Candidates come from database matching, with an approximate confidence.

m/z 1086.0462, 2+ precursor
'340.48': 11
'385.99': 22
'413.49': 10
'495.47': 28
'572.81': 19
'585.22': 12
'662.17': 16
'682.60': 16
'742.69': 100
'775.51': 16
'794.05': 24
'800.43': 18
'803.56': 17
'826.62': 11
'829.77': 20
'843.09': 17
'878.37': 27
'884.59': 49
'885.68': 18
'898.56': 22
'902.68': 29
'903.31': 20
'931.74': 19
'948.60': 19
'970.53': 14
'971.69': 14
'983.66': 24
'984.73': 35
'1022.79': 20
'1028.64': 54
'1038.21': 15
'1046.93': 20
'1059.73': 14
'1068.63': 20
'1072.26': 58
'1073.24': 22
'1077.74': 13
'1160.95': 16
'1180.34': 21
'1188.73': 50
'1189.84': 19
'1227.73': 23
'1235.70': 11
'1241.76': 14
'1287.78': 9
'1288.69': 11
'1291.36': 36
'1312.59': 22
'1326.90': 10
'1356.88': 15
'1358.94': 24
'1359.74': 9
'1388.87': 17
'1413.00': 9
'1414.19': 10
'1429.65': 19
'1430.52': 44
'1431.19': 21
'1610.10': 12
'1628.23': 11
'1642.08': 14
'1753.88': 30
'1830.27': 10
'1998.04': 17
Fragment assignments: 742.69: y8, 884.59: y10, 885.68: y10 M+1, 902.68: a8, 983.66: y11, 1059.73: b9, 1188.73: b10, 1189.84: b10 M+1, 1241.76: y13, 1287.78: b11, 1358.94: b12, 1359.74: b12 M+1, 1429.65: b13, 1753.88: b17
Proposed sequence: AVVSQAW[Dioxidation]REEVAAPGAVGGER
Confidence in the match: 30%
Competing matches: another sequence or form, probability 70%
Precursor neutral mass: 2170.078 Da

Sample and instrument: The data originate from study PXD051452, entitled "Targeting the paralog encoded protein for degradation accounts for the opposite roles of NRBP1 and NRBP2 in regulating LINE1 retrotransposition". The sample was taken from Homo sapiens. Sample details: strain: MCF-7; material: cells; extract: immunoprecipitate, in-gel trypsin digest. Proteolysis: trypsin. Fragment masses are of low resolution, good to about 0.5 m/z.